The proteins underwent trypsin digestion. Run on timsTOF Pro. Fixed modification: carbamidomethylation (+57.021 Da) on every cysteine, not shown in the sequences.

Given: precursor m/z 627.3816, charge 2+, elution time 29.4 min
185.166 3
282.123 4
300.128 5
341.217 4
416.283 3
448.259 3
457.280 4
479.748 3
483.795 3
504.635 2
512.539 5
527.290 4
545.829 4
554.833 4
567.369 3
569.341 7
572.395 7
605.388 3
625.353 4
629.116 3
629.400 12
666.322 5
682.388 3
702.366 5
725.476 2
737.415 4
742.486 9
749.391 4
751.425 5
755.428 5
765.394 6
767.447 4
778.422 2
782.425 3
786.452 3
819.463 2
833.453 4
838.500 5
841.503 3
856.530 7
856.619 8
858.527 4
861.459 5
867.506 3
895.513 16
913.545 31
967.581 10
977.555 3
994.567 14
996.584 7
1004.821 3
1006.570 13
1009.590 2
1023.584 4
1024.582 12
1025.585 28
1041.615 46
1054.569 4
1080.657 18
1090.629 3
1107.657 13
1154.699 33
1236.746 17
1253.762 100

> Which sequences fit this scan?
VLQGNLGRGVIK
How sure: 99%

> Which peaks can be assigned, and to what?
416.283 = y4, 572.395 = y5 +R, 629.400 = y6 +G, 742.486 = y7 +L, 856.530 = y8 +N, 913.545 = y9 +G, 457.280 = y9^2, 1041.615 = y10 +Q, 1154.699 = y11 +L, 341.217 = b3 +VLQ, 682.388 = b7, 838.500 = b8 +R, 895.513 = b9 +G, 448.259 = b9^2, 994.567 = b10 +V, 1107.657 = b11 +I, 725.476 = y7-NH3, 1024.582 = y10-NH3, 569.341 = y11-NH3^2, 977.555 = b10-NH3, 1090.629 = b11-NH3, 545.829 = b11-NH3^2, 185.166 = a2, 867.506 = a9, 1253.762 = precursor, 300.128 = internal QGN

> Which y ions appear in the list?
y4, y5, y6, y7, y8, y9, y10 and y11.

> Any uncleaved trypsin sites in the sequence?
Missed cleavages: 1; C-terminal to R8.

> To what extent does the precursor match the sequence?
From the calculated m/z, 627.3881, an error of -10.3 ppm follows.

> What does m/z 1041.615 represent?
m/z 1041.615 is due to y10, that is, the last 10 residues (QGNLGRGVIK), charge 1+.